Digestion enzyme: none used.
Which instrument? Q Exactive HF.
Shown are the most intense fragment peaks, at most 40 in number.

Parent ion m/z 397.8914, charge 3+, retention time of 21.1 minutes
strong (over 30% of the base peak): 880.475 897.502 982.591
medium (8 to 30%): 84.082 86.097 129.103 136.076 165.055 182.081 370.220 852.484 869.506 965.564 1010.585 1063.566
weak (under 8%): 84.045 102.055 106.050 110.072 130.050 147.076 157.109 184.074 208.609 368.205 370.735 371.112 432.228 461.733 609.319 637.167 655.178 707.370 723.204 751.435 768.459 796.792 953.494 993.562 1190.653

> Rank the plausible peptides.
KQRQRAEIY
Estimated confidence: 0.99

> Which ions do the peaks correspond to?
E-H2O immonium 84.045
K-NH3 immonium 84.082
L/I immonium 86.097
E immonium 102.055
Y immonium 136.076
y1 182.081
b6-NH3 751.435
b6 768.459
a7 869.506
b7-NH3 880.475
b7 897.502
a8 982.591
b8-NH3 993.562
b8 1010.585
y8 1063.566

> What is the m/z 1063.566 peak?
The ion y8 gives the peak at m/z 1063.566; it corresponds to the last 8 residues (QRQRAEIY), charge 1+.

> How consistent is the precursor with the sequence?
The calculated m/z comes out at 397.8913, for an error of +0.3 ppm.

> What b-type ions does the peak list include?
b6, b7 and b8.